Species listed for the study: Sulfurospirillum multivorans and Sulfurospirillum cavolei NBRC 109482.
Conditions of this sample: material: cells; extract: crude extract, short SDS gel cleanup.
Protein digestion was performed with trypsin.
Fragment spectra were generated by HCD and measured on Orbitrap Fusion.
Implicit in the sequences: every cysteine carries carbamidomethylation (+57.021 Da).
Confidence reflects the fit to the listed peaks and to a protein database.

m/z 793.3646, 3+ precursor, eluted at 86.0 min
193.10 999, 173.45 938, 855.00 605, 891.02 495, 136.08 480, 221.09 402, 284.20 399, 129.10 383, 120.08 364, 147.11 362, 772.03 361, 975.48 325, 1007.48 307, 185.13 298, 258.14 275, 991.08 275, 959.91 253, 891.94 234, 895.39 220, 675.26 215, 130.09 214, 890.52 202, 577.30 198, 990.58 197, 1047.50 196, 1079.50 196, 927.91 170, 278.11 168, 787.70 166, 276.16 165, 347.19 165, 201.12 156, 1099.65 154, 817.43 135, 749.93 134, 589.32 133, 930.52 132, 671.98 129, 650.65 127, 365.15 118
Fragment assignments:
mz,ion
147.11,y1
276.16,y2
347.19,y3
589.32,y5
817.43,y7
930.52,y8
1007.48,y17^2+
1079.50,y19^2+
221.09,b2
278.11,b3
365.15,b4
129.10,y1-H2O
130.09,y1-NH3
258.14,y2-H2O
975.48,y17-CH4SO^2+
1047.50,y19-CH4SO^2+
193.10,a2
772.03,precursor-CH4SO^3+
787.70,precursor-NH3^3+
185.13,internal-LA
120.08,imm(F)
136.08,imm(Y)
Peptide candidates:
* GYGSPEIM[+15.9949]FPSEVLIDELAEK with a calcium ion in place of two protons (+37.947 Da) (unlocalised) - 35%
* something else - 65%
Precursor neutral mass: 2377.072 Da